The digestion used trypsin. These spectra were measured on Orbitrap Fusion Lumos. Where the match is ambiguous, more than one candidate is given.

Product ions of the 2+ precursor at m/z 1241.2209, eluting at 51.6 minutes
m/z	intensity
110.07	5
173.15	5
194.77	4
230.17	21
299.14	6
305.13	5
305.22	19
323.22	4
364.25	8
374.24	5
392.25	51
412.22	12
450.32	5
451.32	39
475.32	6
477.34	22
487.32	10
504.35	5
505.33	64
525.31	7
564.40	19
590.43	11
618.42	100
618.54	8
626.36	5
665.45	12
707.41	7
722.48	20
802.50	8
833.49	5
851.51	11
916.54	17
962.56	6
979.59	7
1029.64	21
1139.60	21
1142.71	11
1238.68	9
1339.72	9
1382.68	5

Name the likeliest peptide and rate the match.
(tmtpro)-SILPSNLLTVC(cam)QEGTLK(tmtpro) (prob. 99%)

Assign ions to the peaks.
618.42  b3
505.33  b2
392.25  b1
451.32  y1
477.34  a2
1139.60  y7
1029.64  b7
722.48  y4
305.22  whole tag
564.40  y2
916.54  b6
412.22  int(LPSN)
665.45  y3
1142.71  b8
590.43  a3
851.51  y5
487.32  b2-H2O
1339.72  y9
1238.68  y8
802.50  b5
364.25  a1
979.59  y6
299.14  int(PSN)
962.56  y6-NH3
833.49  y5-H2O

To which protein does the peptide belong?
Phosphatidylinositol 4-kinase alpha (Pi4ka, E9Q3L2), residues 239 to 255.